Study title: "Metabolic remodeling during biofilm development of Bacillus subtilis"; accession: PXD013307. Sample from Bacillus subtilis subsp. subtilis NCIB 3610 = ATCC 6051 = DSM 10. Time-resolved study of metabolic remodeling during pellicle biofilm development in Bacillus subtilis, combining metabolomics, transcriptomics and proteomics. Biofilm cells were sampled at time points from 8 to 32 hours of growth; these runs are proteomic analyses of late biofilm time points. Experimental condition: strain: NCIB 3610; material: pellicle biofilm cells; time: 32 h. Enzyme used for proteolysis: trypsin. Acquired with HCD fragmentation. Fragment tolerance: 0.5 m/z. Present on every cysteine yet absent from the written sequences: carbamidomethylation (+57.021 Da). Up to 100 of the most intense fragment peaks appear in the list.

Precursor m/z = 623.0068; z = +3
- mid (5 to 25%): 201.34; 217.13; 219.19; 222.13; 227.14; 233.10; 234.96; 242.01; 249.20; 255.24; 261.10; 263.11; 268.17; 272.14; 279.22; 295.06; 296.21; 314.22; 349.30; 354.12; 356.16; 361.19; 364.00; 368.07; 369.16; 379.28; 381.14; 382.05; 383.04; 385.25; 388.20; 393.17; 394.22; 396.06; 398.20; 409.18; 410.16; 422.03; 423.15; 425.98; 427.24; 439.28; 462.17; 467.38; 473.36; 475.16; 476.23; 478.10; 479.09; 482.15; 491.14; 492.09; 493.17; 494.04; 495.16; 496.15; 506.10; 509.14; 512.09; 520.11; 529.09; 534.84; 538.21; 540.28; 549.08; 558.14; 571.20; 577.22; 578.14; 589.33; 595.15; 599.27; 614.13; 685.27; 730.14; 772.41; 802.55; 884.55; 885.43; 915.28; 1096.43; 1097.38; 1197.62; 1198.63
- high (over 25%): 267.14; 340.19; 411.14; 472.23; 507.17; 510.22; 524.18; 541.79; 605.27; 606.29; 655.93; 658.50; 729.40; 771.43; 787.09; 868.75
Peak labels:
  272.14 y2 +PR
  385.25 y3 +L
  472.23 y4 +S
  658.50 y6 +SV
  771.43 y7 +I
  884.55 y8 +L
  541.79 y9^2+ +K[Butyryl]
  1197.62 y10 +D
  599.27 y10^2+
  655.93 y11^2+ +L
  729.40 y12^2+ +F
  787.09 y13^2+ +D
  868.75 y14^2+ +Y
  295.06 b2 +MY
  410.16 b3 +D
  605.27 b9^2+
  267.14 a2
  473.36 y4 iso1
  772.41 y7 iso1
  885.43 y8 iso1
  1198.63 y10 iso1
Matches: {"MYDFLDK[Butyryl]LISVSLPR": "fair"}